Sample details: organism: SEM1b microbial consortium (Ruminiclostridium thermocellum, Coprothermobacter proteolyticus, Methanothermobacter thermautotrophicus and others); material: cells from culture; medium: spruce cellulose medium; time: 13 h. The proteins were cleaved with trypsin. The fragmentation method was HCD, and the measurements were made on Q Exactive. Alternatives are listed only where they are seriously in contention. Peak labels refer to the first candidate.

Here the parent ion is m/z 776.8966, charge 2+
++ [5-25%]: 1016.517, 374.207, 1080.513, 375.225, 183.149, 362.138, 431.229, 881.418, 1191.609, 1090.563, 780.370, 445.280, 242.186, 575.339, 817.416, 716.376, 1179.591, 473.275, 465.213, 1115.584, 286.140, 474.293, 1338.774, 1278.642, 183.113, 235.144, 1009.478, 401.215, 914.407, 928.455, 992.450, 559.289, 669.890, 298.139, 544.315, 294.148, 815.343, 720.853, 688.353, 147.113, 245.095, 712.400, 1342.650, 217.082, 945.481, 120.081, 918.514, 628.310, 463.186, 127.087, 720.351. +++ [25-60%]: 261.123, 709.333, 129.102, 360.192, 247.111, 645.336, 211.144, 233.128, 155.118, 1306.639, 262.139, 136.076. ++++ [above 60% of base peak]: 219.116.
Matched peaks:
y1 +K	147.113
y2 +M(+15.99)	294.148
y4 +GN	465.213
y6 +PF	709.333
y7 +A	780.370
y8 +T	881.418
y9 +Q	1009.478
y10 +A	1080.513
y11 +V	1179.591
y12 +Y	1342.650
y13^2+ +P	720.351
b2 +IP	211.144
b3 +Y	374.207
b4 +V	473.275
b5 +A	544.315
y1-H2O	129.102
y4-CH4SO	401.215
y6-CH4SO	645.336
y7-CH4SO	716.376
y8-CH4SO	817.416
y9-CH4SO	945.481
y9-NH3	992.450
y10-CH4SO	1016.517
y11-CH4SO	1115.584
y12-CH4SO	1278.642
y13-CH4SO^2+	688.353
a2	183.149
a4	445.280
int(PYV)	360.192
int(PYVA)	431.229
int(PYVAQ)	559.289
imm(F)	120.081
imm(Y)	136.076
y13^2+ M+1	720.853
Likeliest peptide: IPYVAQTAPFGNM(+15.99)K, near certain
Modified residues: oxidation on M13 | Elemental formula: C71H109N17O20S | Calculated mass: 1551.7756 Da | Mass error: +2.0 ppm | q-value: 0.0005 | Protein: Thiamine pyrophosphate TPP-binding domain-containing protein (Cthe_2393, A3DI16) | Protein positions: 185-198 | Organism: Acetivibrio thermocellus | Measured neutral mass: 1551.779 Da | Residues the ladder does not order: P9-F10, G11-N12